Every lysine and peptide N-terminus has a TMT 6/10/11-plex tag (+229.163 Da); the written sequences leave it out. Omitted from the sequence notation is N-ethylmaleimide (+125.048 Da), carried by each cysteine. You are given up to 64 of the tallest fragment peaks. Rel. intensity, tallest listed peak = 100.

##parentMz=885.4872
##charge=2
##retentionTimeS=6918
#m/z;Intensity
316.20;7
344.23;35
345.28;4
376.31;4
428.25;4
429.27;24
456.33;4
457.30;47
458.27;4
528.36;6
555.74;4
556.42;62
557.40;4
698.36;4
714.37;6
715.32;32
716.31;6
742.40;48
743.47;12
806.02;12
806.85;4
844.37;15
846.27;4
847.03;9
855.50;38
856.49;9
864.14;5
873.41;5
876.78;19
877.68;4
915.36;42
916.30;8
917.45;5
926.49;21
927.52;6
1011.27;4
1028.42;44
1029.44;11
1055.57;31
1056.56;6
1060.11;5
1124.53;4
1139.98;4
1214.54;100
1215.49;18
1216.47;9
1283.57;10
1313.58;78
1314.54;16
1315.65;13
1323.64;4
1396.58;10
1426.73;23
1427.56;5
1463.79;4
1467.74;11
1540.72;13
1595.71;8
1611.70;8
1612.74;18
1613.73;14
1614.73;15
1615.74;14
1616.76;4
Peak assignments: 1214.54: y9, 1313.58: y10, 556.42: b3, 742.40: b4, 457.30: b2, 1028.42: y8, 915.36: y7, 855.50: b5, 344.23: b1, 715.32: y5, 1055.57: b7, 429.27: a2, 1426.73: y11, 926.49: b6, 876.78: p-H2O^2+, 1215.49: y9 isotope, 1314.54: y10 isotope, 844.37: y6, 743.47: b4 isotope, 1029.44: y8 isotope, 1467.74: b10, 1396.58: b9, 1283.57: b8, 856.49: b5 isotope, 916.30: y7 isotope, 1595.71: b11, 316.20: a1, 927.52: b6 isotope, 714.37: a4, 1056.56: b7 isotope, 716.31: y5 isotope, 528.36: a3, 1427.56: y11 isotope, 557.40: b3 isotope, 698.36: y5-NH3
Match: NIVWIAECIAQR (confident)
PTMs: only the fixed ones
Monoisotopic mass: 1768.9497 Da
From protein: V-type proton ATPase subunit d 1 (Atp6v0d1, P51863)
Residues: 328-339
Order not shown by the fragments: none

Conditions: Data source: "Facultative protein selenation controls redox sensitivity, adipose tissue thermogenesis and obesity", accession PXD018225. The specimen is from Mus musculus. Digestion of the proteins employed trypsin. Instrument: LTQ Orbitrap Velos (fragmentation by CID). Fragment m/z values are accurate only to about 0.5.